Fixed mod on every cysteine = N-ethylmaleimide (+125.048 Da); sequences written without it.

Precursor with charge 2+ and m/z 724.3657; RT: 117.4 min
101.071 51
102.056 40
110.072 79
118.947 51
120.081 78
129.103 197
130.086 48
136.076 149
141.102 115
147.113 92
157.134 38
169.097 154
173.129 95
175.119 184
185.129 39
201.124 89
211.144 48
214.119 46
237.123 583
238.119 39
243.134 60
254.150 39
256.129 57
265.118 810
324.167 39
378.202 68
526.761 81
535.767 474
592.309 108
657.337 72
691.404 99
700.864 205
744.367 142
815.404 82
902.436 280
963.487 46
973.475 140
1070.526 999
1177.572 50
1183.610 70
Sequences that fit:
1. TYLPASASGVYYR (prob. 99%)
PTMs: none
Chemical formula: C67H98N16O20
Monoisotopic mass: 1446.7143 Da
Backbone bonds with an ion: 8 of 12
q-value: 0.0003
Order not shown by the fragments: T1-Y2, G9-Y12
Marked peaks:
immonium Y: 136.076
int(PA-CO): 141.102
int(PA): 169.097
y(1): 175.119
int(LP): 211.144
a(2): 237.123
int(PAS-H2O): 238.119
int(PAS): 256.129
b(2): 265.118
b(3): 378.202
y(10)-H2O++: 526.761
y(10)++: 535.767
y(11)++: 592.309
y(5): 657.337
y(6): 744.367
y(7): 815.404
y(8): 902.436
y(9): 973.475
y(10): 1070.526
y(11): 1183.610

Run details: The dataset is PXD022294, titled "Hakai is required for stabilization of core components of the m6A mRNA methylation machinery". This sample is of Drosophila melanogaster origin. The enzyme used for digestion was trypsin. For these measurements the instrument was Q Exactive Plus and fragmentation was done by HCD.